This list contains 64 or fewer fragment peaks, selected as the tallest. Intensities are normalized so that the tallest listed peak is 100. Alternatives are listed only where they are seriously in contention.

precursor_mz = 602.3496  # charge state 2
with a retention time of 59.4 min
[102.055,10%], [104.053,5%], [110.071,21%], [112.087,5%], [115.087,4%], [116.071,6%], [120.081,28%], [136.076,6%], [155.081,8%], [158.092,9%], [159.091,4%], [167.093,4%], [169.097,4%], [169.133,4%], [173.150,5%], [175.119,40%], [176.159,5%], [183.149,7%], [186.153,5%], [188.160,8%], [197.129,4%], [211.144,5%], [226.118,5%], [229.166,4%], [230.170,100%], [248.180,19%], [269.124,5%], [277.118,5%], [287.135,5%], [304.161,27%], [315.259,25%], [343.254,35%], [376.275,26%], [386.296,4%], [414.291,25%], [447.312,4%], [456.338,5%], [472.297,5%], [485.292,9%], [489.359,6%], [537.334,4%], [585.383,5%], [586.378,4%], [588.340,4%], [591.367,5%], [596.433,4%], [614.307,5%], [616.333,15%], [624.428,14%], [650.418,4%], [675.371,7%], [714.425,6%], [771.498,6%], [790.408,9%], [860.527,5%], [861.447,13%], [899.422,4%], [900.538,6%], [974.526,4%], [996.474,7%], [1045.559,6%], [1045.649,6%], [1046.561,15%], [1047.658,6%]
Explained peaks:
m/z 175.119: y1 +R
m/z 304.161: y2 +E
m/z 790.408: y6
m/z 861.447: y7 +A
m/z 343.254: b1 +[TMT6plex]-I
m/z 414.291: b2 +A
m/z 624.428: b4 +PI
m/z 771.498: b5 +F
m/z 900.538: b6 +E
m/z 158.092: y1-NH3
m/z 287.135: y2-NH3
m/z 315.259: a1
m/z 386.296: a2
m/z 596.433: a4
m/z 102.055: immonium E
m/z 112.087: immonium R-NH3
m/z 120.081: immonium F
m/z 230.170: whole tag
Best hit: [TMT6plex]-IAPIFEER (0.99)
Elemental formula: C53[13C]4H91N12[15N]O15
Mass error: -1.3 ppm
Cleavages seen: 6 of 7
Source protein: Alpha-L-fucosidase (FUCA2, I3IVT2)
Organism: Oreochromis niloticus

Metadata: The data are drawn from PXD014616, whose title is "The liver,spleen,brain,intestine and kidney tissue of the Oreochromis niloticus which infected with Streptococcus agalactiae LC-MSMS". The biological material was derived from Oreochromis niloticus niloticus. Sample details: fraction: 10. Proteolysis: trypsin. Recorded with HCD fragmentation (instrument: Q Exactive).